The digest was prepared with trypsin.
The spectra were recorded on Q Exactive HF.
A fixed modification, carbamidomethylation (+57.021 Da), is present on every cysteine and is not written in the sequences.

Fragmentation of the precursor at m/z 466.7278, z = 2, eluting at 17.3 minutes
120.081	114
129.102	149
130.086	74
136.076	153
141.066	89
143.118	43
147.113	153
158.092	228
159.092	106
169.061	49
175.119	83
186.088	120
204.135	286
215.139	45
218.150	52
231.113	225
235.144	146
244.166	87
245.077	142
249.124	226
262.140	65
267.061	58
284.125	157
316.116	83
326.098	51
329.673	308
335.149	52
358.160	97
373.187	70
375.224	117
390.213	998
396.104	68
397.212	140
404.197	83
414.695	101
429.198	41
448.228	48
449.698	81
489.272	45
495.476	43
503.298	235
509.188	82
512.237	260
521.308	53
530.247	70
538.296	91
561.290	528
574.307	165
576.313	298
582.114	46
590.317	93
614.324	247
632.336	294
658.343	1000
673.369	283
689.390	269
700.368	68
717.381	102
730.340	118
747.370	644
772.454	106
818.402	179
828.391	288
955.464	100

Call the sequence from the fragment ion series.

Neutral precursor mass: 931.441 Da, from m/z 466.7278 at charge 2+.

The y ladder begins at 19.018 (water plus a proton) and is read from the C-terminus:
y1 147.113: +128.095 = K
y2 204.135: +57.022 = G
y3 390.213: +186.078 = W
y4 503.298: +113.085 = L/I
y5 632.336: +129.038 = E
y6 747.370: +115.034 = D
y7 818.402: +71.032 = A
MH+ - last y ion: 114.05 = N

The matched peptide is NADEIWGK, calculated mass 931.440 Da. The steps do not tell L from I, so the letters chosen there are not shown by the ladders.

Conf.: 0.99
Matched peaks:
y1+	147.113
y2+	204.135
y3+	390.213
y4+	503.298
y5+	632.336
y6+	747.370
y7+	818.402
b2+	186.088
y1-H2O+	129.102
y1-NH3+	130.086
y3-NH3+	373.187
y5-H2O+	614.324
y6-NH3+	730.340
b2-NH3+	169.061
a2+	158.092
int ADE	316.116
int DEI	358.160
int ADEI	429.198
imm. W	159.092